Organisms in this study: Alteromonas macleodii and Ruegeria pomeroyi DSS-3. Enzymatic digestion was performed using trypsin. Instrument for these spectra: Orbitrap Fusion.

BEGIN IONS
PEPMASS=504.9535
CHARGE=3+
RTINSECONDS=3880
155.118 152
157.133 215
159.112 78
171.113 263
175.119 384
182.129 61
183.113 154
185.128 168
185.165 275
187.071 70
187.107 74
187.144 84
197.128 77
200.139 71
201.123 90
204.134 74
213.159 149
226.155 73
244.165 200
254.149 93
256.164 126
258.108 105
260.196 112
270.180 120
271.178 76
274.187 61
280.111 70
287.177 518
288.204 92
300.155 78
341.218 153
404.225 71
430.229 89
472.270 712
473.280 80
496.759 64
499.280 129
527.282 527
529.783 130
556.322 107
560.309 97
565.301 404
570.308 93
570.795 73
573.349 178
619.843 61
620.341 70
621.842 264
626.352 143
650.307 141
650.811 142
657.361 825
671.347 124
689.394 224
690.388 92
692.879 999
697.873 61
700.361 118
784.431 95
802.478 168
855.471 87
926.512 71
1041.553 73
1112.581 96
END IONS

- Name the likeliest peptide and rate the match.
  KAALADAALDERLR (prob. 99%)

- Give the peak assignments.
  175.119 -> y1; 288.204 -> y2; 573.349 -> y4; 287.177 -> y4++; 472.270 -> y8++; 529.783 -> y9++; 565.301 -> y10++; 621.842 -> y11++; 657.361 -> y12++; 692.879 -> y13++; 200.139 -> b2; 271.178 -> b3; 556.322 -> y4-NH3; 671.347 -> y5-NH3; 784.431 -> y6-NH3; 855.471 -> y7-NH3; 926.512 -> y8-NH3; 182.129 -> b2-H2O; 183.113 -> b2-NH3; 254.149 -> b3-NH3; 499.280 -> parent-NH3+++; 157.133 -> AL-CO internal; 185.128 -> AL internal; 187.071 -> AD internal; 256.164 -> AAL internal; 258.108 -> ADA internal; 300.155 -> LAD internal

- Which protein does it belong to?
  Phenylalanine--tRNA ligase alpha subunit (pheS, Q5LMG9, Ruegeria pomeroyi), residues 72 to 85.